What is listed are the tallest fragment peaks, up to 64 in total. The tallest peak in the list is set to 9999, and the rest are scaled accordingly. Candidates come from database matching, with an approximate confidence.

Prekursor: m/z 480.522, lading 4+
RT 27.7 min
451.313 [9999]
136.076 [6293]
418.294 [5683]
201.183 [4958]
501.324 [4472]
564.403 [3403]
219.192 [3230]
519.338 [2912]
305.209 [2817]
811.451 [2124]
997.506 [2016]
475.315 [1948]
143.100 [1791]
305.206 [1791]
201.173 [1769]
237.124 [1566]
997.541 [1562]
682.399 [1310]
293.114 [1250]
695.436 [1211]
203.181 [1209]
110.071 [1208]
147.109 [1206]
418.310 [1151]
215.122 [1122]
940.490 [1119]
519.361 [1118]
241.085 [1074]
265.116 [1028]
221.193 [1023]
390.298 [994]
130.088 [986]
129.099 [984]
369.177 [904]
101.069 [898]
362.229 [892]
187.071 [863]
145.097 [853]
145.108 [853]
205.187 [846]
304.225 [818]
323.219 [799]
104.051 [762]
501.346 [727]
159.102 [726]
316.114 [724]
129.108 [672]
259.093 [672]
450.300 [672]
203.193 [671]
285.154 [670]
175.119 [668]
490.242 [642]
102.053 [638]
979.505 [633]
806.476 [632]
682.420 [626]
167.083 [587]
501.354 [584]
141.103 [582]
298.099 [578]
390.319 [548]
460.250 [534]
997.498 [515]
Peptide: (itraq8)-LTYEEGVQMLK(itraq8)
How sure: 99%
Modified residues: an iTRAQ 8-plex tag on the N-terminus and an iTRAQ 8-plex tag on K11
Formula: C72[13C]14H143N19[15N]2O25S
Share of listed intensity explained: 53%
Backbone bonds with an ion: 9 of 10
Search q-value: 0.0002
Neutral mass: 1918.059 Da
Annotated peaks:
101.07: imm Q
102.05: imm E
104.05: imm M
136.08: imm Y
187.07: int. EG
259.09: int. EE
265.12: int. TY
285.15: int. GVQ
298.10: int. EEG-H2O
305.21: intact tag
316.11: int. EEG
390.30: a1
418.29: b1
451.31: y1
501.32: b2-H2O
519.34: b2
564.40: y2
682.40: b3
695.44: y3
806.48: y4-NH3
811.45: b4
940.49: b5
979.51: b6-H2O
997.51: b6

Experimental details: The specimen is from Arachis hypogaea. Sample conditions: run type: fraction series; material: shell; extract: high-pH reversed-phase peptide fraction; itraq channels: mixed treatment conditions. For digestion, trypsin was used. Instrument used: TripleTOF 5600.